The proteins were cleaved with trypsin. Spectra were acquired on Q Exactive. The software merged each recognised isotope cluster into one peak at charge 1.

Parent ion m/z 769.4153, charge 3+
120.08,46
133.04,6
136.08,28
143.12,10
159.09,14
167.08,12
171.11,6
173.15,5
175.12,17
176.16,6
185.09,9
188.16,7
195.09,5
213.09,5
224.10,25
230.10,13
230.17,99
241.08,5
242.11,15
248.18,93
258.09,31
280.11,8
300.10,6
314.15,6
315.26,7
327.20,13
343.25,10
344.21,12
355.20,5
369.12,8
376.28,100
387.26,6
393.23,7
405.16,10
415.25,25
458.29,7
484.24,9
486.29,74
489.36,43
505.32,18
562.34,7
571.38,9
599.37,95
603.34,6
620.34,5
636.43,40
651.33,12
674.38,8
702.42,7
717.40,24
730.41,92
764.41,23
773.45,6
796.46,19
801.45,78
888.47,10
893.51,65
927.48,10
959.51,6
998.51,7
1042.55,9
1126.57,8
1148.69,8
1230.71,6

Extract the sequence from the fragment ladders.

Taking the precursor at m/z 769.4153 with its charge of 3+, we get a neutral mass of 2305.224 Da.

Start at 19.018 (water plus a proton) and follow the y series from the C-terminus:
y1 376.28: +357.26 = K(+229.16)
y2 489.36: +113.08 = L/I
y3 636.43: +147.07 = F
y4 796.46: +160.03 = C(+57.02)
y5 893.51: +97.05 = P
Subtracting the last y ion from MH+: 1412.72 = a gap (residues unknown)

b ladder (N-terminus first), start = proton (1.007):
b1 344.21: +343.20 = N with the terminal +229.16
b2 415.25: +71.04 = A
b3 486.29: +71.04 = A
b4 599.37: +113.08 = L/I
b5 730.41: +131.04 = M
b6 801.45: +71.04 = A
b? 1042.55: +241.10 = a gap (residues unknown)

The complement of y 893.51 lies 371.18 from b 1042.55: a gap (residues unknown)

Putting the steps together: [+229.1629]-NAALMA{241.10}{371.18}PC[+57.0215]FLK[+229.1629]. This is not a full sequence. Leu and Ile weigh the same, so both are written L.

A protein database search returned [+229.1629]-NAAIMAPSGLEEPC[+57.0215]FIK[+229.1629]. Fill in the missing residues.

PSG accounts for the 241.10 gap (calc. 241.106).
LEE accounts for the 371.18 gap (calc. 371.169).
Its calculated mass is 2305.222 Da, and the precursor gives 2305.224.

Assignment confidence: firm
Peak identities:
y1 376.28
whole tag 230.17
b4 599.37
b5 730.41
b6 801.45
b3 486.29
y5 893.51
imm F 120.08
y2 489.36
y3 636.43
int. PC[+57.0215] 258.09
b2 415.25
int. PSG-18 224.10
y4 796.46
int. PSG 242.11
int. PC[+57.0215]-28 230.10
int. PS-18 167.08
b1 344.21
int. PC[+57.0215]F 405.16
int. GL-28 143.12
a4 571.38
int. PSGLE 484.24
int. PS 185.09
b9 1042.55
a5 702.42
a3 458.29
a2 387.26
imm C(cam) 133.04
a6 773.45
int. GL 171.11
int. PSGL 355.20